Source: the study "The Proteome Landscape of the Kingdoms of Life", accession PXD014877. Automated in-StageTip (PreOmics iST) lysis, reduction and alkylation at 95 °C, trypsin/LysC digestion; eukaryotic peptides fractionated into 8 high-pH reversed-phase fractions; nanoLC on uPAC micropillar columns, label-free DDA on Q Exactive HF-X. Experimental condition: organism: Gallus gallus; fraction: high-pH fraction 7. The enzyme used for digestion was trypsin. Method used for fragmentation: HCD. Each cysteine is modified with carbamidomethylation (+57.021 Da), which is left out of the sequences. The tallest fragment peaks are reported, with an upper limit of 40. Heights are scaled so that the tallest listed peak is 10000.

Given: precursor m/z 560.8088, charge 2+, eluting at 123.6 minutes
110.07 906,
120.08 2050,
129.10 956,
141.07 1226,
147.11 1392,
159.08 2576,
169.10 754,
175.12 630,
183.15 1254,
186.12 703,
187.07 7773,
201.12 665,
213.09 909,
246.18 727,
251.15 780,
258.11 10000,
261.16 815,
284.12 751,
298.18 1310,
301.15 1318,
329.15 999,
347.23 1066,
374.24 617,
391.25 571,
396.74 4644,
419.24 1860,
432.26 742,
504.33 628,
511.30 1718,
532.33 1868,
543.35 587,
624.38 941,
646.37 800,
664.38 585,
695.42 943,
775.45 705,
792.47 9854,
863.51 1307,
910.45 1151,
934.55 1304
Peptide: GEAAPALHLNK
Est. probability: 99%
Mods: none; Formula: C49H81N15O15; Theoretical neutral mass: 1119.6037 Da; Precursor mass error: -0.5 ppm; Explained intensity: 79%; Source protein: Arf-GAP domain and FG repeat-containing protein 1 (AGFG1, A0A1D5P882); Protein positions: 165-175; Species: Gallus gallus; Observed mass: 1119.603 Da; Specificity: one end was not made by the enzyme
Interpreted peaks:
110.07 906 (Imm-H),
120.08 2050 (unknown),
129.10 956 (y1-H2O),
141.07 1226 (unknown),
147.11 1392 (y1),
159.08 2576 (a2),
169.10 754 (internal-AP),
175.12 630 (unknown),
183.15 1254 (unknown),
186.12 703 (unknown),
187.07 7773 (b2),
201.12 665 (unknown),
213.09 909 (unknown),
246.18 727 (unknown),
251.15 780 (internal-LH),
258.11 10000 (b3),
261.16 815 (y2),
284.12 751 (unknown),
298.18 1310 (unknown),
301.15 1318 (a4),
329.15 999 (b4),
347.23 1066 (unknown),
374.24 617 (y3),
391.25 571 (unknown),
396.74 4644 (y7++),
419.24 1860 (internal-PALH),
432.26 742 (y8++),
504.33 628 (unknown),
511.30 1718 (y4),
532.33 1868 (internal-PALHL),
543.35 587 (unknown),
624.38 941 (y5),
646.37 800 (internal-PALHLN),
664.38 585 (unknown),
695.42 943 (y6),
775.45 705 (y7-NH3),
792.47 9854 (y7),
863.51 1307 (y8),
910.45 1151 (unknown),
934.55 1304 (y9)